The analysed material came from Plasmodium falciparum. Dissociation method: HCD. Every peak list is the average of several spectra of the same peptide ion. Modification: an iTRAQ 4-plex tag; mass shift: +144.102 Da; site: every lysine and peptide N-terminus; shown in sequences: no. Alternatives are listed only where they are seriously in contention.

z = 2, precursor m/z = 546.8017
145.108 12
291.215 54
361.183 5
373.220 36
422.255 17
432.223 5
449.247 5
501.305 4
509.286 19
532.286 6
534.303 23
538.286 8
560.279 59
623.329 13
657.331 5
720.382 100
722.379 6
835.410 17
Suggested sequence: IDPNSMK
Estimated confidence: confident
PTMs: only the fixed ones | Chemical formula: C41[13C]6H81N11[15N]2O14S | Monoisotopic mass: 1091.5889 Da | Matched intensity: 70% | Cleavages seen: 6 of 6
Labelled peaks: 145.11 [intact tag] | 291.22 [y1] | 373.22 [b2] | 422.26 [y2] | 509.29 [y3] | 538.29 [p-NH3 2+] | 623.33 [y4] | 720.38 [y5] | 835.41 [y6]